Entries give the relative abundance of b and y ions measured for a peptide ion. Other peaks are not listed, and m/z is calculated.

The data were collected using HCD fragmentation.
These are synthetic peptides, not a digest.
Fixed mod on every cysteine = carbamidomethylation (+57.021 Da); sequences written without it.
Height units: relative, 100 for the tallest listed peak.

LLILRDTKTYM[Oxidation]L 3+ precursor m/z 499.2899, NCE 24
132.10 3 y1
227.18 16 b2
279.14 2 y2
522.26 1 y8²⁺
578.81 13 y9²⁺
635.35 100 y10²⁺
682.88 4 b11²⁺
691.89 35 y11²⁺

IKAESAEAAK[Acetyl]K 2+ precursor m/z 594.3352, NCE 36
147.11 17 y1
242.19 21 b2
313.22 9 b3
317.22 47 y2
388.26 31 y3
459.29 23 y4
537.79 39 y10²⁺
588.34 14 y5
659.37 16 y6
746.40 38 y7
800.41 8 b8
875.45 31 y8
946.48 100 y9
1074.58 4 y10

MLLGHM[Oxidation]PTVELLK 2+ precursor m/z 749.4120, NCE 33
147.11 96 y1
245.13 82 b2
260.20 75 y2
358.22 8 b3
373.28 31 y3
449.22 3 b8²⁺
498.75 5 b9²⁺
502.32 21 y4
542.30 31 y9²⁺
552.30 38 b5
563.28 20 b10²⁺
570.81 19 y10²⁺
601.39 6 y5
627.35 29 y11²⁺
683.89 10 y12²⁺
699.33 43 b6
702.44 6 y6
799.49 100 y7
897.43 4 b8
946.53 26 y8
996.50 14 b9
1083.59 6 y9
1125.54 36 b10
1140.61 14 y10
1238.63 19 b11
1253.69 9 y11
1351.71 6 b12

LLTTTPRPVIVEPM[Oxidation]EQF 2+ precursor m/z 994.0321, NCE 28
166.09 3 y1
227.18 5 b2
294.14 7 y2
328.22 3 b3
667.28 55 y5
783.47 5 b7
796.32 4 y6
911.49 6 b16²⁺
979.59 6 b9
1092.68 11 b10
1191.75 18 b11
1320.79 100 b12
1457.75 7 y12
1564.88 5 b14
1693.92 5 b15

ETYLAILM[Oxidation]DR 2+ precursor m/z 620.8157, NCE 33
175.12 15 y1
231.10 17 b2
290.15 6 y2
332.18 2 y5²⁺
394.16 17 b3
424.24 1 y7²⁺
437.18 16 y3
507.24 4 b4
550.27 53 y4
578.28 4 b5
663.35 58 y5
734.39 100 y6
847.47 31 y7
1010.53 12 y8

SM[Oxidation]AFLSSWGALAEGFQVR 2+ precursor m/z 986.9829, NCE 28
175.12 15 y1
235.07 21 b2
274.19 9 y2
306.11 45 b3
402.25 15 y3
453.18 36 b4
566.26 30 b5
606.34 36 y5
653.30 9 b6
735.38 27 y6
806.42 52 y7
919.50 36 y8
926.41 3 b8
983.43 3 b9
990.54 30 y9
1047.56 100 y10
1167.55 3 b11
1233.64 39 y11
1320.67 36 y12
1407.70 61 y13
1520.79 21 y14

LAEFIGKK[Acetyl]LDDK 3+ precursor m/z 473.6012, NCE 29
147.11 11 y1
185.13 33 b2
262.14 44 y2
314.17 6 b3
377.17 7 y3
394.73 2 y6²⁺
423.24 17 y7²⁺
461.24 4 b4
479.78 25 y8²⁺
490.25 8 y4
553.32 40 y9²⁺
617.84 58 y10²⁺
653.36 100 y11²⁺
660.36 17 y5
788.45 6 y6
845.47 59 y7
929.55 2 b8
958.56 19 y8
1105.63 6 y9

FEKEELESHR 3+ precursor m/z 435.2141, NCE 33
156.59 10 y2²⁺
175.12 43 y1
200.11 18 y3²⁺
264.63 3 y4²⁺
277.12 12 b2
312.18 21 y2
321.17 5 y5²⁺
332.15 4 b5²⁺
388.69 2 b6²⁺
399.21 100 y3
405.21 3 b3
450.21 5 y7²⁺
514.26 39 y8²⁺
528.25 85 y4
534.26 11 b4
578.78 13 y9²⁺
641.34 29 y5
663.30 28 b5
770.38 30 y6
776.38 8 b6
899.42 42 y7

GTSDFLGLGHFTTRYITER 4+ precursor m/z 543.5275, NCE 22
159.08 14 b2
460.91 3 y11³⁺
517.61 20 y13³⁺
520.28 4 y8²⁺
555.30 18 y14³⁺
593.81 3 y9²⁺
604.32 20 y15³⁺
642.67 18 y16³⁺
662.34 1 y10²⁺
666.33 4 b18³⁺
671.68 100 y17³⁺
690.85 7 y11²⁺
747.40 1 y12²⁺
775.91 13 y13²⁺
832.45 3 y14²⁺

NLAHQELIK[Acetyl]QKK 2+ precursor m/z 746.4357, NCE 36
147.11 32 y1
228.13 95 b2
275.21 58 y2
299.17 100 b3
403.27 30 y3
436.23 53 b4
564.29 38 b5
573.37 79 y4
597.35 98 y9²⁺
632.87 59 y10²⁺
686.46 26 y5
693.33 52 b6
799.54 38 y6
806.42 83 b7
919.50 77 b8
928.58 76 y7
1056.64 86 y8
1089.61 24 b9
1193.70 74 y9
1217.66 8 b10
1264.74 35 y10